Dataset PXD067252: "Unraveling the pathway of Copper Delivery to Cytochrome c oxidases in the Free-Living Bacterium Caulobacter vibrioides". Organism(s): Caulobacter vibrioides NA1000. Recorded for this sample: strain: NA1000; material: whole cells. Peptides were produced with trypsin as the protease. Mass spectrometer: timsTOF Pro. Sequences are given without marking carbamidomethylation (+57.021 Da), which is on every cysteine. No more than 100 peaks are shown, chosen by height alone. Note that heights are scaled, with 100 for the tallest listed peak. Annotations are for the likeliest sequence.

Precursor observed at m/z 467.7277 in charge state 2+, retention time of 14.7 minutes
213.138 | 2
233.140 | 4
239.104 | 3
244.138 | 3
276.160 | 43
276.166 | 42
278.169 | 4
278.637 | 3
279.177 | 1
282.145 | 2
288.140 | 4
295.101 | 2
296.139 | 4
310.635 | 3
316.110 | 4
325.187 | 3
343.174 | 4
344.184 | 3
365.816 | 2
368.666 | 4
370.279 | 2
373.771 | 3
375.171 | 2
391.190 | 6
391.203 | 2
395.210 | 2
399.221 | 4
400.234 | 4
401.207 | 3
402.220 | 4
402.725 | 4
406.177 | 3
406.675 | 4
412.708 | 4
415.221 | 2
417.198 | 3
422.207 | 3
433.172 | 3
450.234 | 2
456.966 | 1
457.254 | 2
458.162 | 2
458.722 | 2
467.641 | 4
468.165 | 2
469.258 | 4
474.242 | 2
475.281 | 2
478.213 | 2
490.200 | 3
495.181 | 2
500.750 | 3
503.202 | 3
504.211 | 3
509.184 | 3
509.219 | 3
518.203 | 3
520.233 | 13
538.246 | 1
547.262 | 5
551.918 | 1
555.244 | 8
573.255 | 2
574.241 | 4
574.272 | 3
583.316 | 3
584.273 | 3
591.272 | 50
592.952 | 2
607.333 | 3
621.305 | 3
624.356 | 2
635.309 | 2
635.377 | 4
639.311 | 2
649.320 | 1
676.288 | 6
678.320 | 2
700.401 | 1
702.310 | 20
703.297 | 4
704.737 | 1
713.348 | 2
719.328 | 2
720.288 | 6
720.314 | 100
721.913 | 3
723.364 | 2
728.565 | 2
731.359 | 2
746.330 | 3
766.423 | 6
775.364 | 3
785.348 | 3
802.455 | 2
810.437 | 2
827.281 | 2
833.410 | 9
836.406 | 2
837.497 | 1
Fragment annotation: y2 276.166, y3 391.190, y4 520.233, y5 591.272, y5++ 296.139, y6 720.314, y7 833.410, y7++ 417.198, b3 344.184, b4 415.221, y4-NH3 503.202, y5-H2O 573.255, y5-NH3 574.241, y6-H2O 702.310, y6-NH3 703.297, parent-H2O++ 458.722
Peptide call: TLEAEDTR
Posterior probability: 99%
Calculated monoisotopic mass: 933.4403 Da
Mass error: +0.5 ppm
Matched intensity: 49%
From protein: tRNA 5-methylaminomethyl-2-thiouridine biosynthesis bifunctional protein MnmC (mnmC, Q9AA58)
Species: Caulobacter vibrioides
Observed mass: 933.441 Da
Residues the ladder does not order: T7-R8